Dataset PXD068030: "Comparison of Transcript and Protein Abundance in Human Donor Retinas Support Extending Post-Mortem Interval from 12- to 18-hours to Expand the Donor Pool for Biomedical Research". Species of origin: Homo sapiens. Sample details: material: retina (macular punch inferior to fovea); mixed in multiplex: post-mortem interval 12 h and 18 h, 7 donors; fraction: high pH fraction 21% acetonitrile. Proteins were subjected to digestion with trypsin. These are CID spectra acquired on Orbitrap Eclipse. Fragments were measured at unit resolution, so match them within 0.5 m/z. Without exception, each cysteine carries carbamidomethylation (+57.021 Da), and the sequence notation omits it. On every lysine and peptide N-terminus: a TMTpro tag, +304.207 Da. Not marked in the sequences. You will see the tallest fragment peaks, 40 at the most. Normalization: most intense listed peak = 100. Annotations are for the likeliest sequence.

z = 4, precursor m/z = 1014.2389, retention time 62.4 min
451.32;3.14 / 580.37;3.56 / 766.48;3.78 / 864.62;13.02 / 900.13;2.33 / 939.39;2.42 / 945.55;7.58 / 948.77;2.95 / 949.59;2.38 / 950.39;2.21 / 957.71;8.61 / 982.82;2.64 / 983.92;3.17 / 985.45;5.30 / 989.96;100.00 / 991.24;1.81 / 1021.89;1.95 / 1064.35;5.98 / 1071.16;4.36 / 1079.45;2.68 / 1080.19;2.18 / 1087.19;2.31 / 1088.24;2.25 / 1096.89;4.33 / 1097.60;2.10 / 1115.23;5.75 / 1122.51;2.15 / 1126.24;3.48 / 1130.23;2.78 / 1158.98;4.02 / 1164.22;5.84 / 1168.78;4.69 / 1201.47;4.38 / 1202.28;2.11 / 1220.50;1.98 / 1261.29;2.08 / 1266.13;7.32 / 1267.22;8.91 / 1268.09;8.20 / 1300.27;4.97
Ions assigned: 451.32 (y1), 580.37 (y2), 766.48 (y4), 864.62 (y10++), 957.71 (y12++), 1079.45 (y14++), 1201.47 (y16++), 1220.50 (b7), 1122.51 (b7-H3PO4), 900.13 (b10-H3PO4++), 1021.89 (b12-H3PO4++), 989.96 (precursor-H3PO4++++)
Peptide call: LFEES[+79.9663]DDKEDEDADGKEVEDADEK
Assignment confidence: 90%
Alternatives: none found
Error: +0.2 ppm
Bond coverage: 8 of 23
From protein: 17S U2 SnRNP complex component HTATSF1 (HTATSF1, O43719)
Residues: 672-695
Taxon: Homo sapiens
Precursor neutral mass: 4052.926 Da
Order not shown by the fragments: L1-D7, E9-D10, E11-D12, A13-D14, G15-D20, A21-D22